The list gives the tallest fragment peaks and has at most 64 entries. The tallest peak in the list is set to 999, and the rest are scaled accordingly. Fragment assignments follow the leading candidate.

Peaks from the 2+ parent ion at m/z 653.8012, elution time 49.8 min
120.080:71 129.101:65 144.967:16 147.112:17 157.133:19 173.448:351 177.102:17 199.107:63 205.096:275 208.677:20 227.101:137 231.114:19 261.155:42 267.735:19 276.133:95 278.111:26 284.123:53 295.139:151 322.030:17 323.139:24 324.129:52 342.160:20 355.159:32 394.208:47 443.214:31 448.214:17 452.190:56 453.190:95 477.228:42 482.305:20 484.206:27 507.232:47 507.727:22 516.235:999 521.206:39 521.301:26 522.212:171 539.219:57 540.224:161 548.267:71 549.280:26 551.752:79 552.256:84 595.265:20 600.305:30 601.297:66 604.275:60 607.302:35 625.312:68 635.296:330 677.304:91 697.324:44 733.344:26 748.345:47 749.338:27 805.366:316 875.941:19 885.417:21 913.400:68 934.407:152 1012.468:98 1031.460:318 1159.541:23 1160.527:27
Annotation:
147.112: y1
261.155: y3
477.228: y5
548.267: y6
677.304: y7
748.345: y8
805.366: y9
934.407: y10
1031.460: y11
516.235: y11++
551.752: y12++
205.096: b2
276.133: b3
129.101: y1-H2O
507.232: y11-H2O++
177.102: a2
199.107: internal PE-CO
227.101: internal PE
284.123: internal PEG
355.159: internal GAPE
120.080: imm(F)
552.256: y12++ 13C
Rank 1: FGAPEGAEASEGGK
Certainty: firm
Not ruled out: none close
Mods: none; Calculated mass: 1305.5837 Da; Precursor error: +3.2 ppm; Backbone bonds with an ion: 10 of 13; From protein: PTS fructose transporter subunit IIC (ABID13_004123, A0A3E2VQ94); Location: 154-167; Taxon: Enterocloster citroniae; Observed mass: 1305.588 Da; Stretches of unproven order: F1-G2, S10-E11

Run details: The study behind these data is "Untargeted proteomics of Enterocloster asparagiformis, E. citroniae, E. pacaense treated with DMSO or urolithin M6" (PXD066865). Recorded for this sample: material: cell lysate; treatment: vehicle (DMSO); time: 4 h. Cleavage enzyme: trypsin. Acquisition instrument: Orbitrap Fusion.